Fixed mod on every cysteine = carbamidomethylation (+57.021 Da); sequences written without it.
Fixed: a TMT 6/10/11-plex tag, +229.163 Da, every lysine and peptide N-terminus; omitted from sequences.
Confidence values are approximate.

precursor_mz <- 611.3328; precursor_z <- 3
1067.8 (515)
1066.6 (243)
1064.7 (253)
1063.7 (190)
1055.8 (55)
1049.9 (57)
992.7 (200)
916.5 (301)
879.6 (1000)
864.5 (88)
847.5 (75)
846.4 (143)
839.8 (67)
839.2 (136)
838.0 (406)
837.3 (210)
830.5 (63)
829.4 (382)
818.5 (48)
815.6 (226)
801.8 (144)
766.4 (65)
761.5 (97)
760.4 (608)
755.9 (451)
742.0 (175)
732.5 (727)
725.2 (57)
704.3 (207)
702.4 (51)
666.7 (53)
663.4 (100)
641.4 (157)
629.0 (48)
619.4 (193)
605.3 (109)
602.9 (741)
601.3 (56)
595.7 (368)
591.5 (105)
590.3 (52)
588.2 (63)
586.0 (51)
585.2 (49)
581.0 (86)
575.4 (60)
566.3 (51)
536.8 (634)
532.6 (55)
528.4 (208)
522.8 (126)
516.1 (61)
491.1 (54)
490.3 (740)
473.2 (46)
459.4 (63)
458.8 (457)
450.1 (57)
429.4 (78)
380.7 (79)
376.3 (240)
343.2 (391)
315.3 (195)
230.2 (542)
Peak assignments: 566.3 y_4 | 663.4 y_5 +P | 760.4 y_6 +P | 380.7 y_6^2+ | 516.1 y_8^2+ +DR | 702.4 y_11^2+ +VLC | 766.4 y_12^2+ +Q | 429.4 b_2 +AQ | 528.4 b_3 +V | 641.4 b_4 +L | 536.8 b_7^2+ +CDR | 755.9 b_11^2+ | 829.4 b_12^2+ +F | 458.8 y_7^2+ or b_6^2+ | 916.5 y_7 or b_6 | 605.3 precursor-18^3+ | 761.5 y_6 isotope
Best match: AQVLCDRPPPFFR, probability 99%
Elemental formula: C81[13C]4H131N22[15N]O20S
Precursor mass error: -0.0 ppm
Cleavages seen: 10 of 12
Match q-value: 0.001
Source protein: UDP-glycosyltransferase TURAN (PAPYR_6104, A0ABQ8ULF1)
Species: Paratrimastix pyriformis
Observed mass: 1830.977 Da
Stretches of unproven order: D6-R7, P10-F11

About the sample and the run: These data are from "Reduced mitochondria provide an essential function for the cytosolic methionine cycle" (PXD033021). Taxon: Paratrimastix pyriformis. Conditions of this sample: material: cells; tmt channels: differential centrifugation subcellular fractions (LOPIT). The proteins were cleaved with trypsin. Setup: Orbitrap Fusion, CID. Fragment masses are of low resolution, good to about 0.5 m/z.